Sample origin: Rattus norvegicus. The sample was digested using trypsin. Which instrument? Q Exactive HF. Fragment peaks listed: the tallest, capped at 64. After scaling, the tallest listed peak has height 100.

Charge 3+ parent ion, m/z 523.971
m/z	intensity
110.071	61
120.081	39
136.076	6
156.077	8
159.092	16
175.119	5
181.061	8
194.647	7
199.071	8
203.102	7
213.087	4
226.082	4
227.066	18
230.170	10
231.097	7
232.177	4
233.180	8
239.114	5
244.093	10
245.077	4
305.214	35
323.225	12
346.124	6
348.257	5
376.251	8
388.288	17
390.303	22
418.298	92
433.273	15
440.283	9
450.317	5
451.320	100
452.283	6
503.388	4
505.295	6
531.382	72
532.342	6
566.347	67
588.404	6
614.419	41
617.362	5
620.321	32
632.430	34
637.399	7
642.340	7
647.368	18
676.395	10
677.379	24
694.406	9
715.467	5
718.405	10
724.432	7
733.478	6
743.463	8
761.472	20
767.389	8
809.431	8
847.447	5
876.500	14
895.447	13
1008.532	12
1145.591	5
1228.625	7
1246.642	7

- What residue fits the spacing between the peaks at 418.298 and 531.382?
  Delta = 113.084; match: leucine or isoleucine (L/I) (residue mass 113.084).

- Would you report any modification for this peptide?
  Yes, this peptide has a TMTpro tag on the N-terminus and a TMTpro tag on K8.

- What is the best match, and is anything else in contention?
  [TMTpro]-ILTEDQDK[TMTpro] [0.99]

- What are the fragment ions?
  451.32 y1; 418.30 b1; 531.38 b2; 566.35 y2; 614.42 b3-18; 305.21 cleaved tag; 632.43 b3; 677.38 y3-17; 390.30 a1; 761.47 b4; 227.07 ED-18 internal; 876.50 b5; 676.40 y3-18; 244.09 DQ internal; 694.41 y3; 743.46 b4-18; 809.43 y4; 231.10 TE internal; 203.10 TE-28 internal; 346.12 TED internal; 733.48 a4; 245.08 ED internal; 503.39 a2; 213.09 TE-18 internal

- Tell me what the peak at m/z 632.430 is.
  At m/z 632.430: b3, corresponding to the first 3 residues (ILT), charge 1+.